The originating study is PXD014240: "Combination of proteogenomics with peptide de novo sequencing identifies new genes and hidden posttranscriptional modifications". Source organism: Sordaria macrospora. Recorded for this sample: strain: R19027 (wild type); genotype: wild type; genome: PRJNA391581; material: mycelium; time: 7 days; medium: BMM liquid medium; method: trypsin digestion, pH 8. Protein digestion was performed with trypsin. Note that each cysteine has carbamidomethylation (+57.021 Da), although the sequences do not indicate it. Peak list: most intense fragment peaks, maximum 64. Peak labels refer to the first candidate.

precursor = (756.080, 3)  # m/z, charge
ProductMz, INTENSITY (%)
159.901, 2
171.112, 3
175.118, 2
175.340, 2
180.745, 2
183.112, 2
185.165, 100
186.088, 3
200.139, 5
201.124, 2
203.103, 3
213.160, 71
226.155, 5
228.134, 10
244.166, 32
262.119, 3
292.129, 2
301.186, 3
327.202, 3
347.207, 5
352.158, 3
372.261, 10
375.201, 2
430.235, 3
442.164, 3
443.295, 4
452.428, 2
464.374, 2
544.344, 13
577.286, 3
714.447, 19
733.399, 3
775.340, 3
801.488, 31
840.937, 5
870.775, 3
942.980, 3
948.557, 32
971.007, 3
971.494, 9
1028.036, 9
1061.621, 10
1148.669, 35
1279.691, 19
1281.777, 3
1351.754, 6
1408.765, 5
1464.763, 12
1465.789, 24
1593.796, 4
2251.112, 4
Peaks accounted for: 185.165 (a2); 213.160 (b2); 1148.669 (y11); 948.557 (y9); 244.166 (y2); 801.488 (y8); 714.447 (y7); 1279.691 (y12); 544.344 (y5); 1464.763 (y15); 1061.621 (y10); 228.134 (internal-IGG); 372.261 (y3); 200.139 (internal-AK); 226.155 (y2-H2O); 443.295 (y4); 171.112 (internal-IG); 262.119 (internal-GGF); 327.202 (internal-VIGG); 301.186 (internal-TAK); 971.007 (y20++); 186.088 (internal-QG); 183.112 (internal-SL-H2O); 292.129 (internal-GFS); 375.201 (internal-IGGF); 201.124 (internal-SL)
Match: IVIGGFSQGGAMSLFSGLTAKPK
Estimated confidence: secure, 99%
Molecular formula: C103H168N26O29S
Explained intensity: 80%
Protein match: Acyl-protein thioesterase 1 (SMACR_05471, A0A8S8ZH91)
Species: Sordaria macrospora
Neutral mass: 2265.218 Da